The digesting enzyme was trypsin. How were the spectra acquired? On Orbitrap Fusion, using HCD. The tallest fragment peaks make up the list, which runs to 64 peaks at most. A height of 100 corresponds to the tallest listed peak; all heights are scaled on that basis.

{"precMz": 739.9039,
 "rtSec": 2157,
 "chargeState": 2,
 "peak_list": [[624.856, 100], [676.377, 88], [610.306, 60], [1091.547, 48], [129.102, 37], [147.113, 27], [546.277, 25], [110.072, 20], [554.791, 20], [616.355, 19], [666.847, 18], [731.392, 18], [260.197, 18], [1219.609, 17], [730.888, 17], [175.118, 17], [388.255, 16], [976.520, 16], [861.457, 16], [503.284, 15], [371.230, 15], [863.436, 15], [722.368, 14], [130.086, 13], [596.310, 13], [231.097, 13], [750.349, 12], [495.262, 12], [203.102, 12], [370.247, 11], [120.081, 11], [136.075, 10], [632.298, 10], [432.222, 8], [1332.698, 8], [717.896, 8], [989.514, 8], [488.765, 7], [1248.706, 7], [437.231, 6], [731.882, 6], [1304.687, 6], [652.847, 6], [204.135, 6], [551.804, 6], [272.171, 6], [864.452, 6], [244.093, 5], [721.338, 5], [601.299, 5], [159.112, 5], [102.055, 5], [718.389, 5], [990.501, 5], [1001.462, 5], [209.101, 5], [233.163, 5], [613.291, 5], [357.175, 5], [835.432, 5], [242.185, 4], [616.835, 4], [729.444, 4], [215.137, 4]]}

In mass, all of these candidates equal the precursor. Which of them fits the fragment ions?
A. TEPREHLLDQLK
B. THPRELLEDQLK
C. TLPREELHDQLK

A
Totals of matched b and y ions: 20 for A, 12 for B and 13 for C.

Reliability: very high, 99%
Annotation:
624.86: y10(2+)
610.31: b10(2+)
1091.55: b9
129.10: y1-H2O
147.11: y1
546.28: b9(2+)
110.07: Imm-H
666.85: b11(2+)
731.39: precursor-NH3(2+)
260.20: y2
1219.61: b10
730.89: precursor-H2O(2+)
388.26: y3
976.52: b8
503.28: y4
371.23: y3-NH3
863.44: b7
130.09: y1-NH3
231.10: b2
750.35: b6
203.10: a2
370.25: y3-H2O
432.22: b7(2+)
1332.70: b11
488.77: b8(2+)
1248.71: y10
1304.69: a11
244.09: int(DQ)
601.30: b10-H2O(2+)
102.06: Imm-E
613.29: b5
357.18: int(LDQ)
242.19: y2-H2O
729.44: y6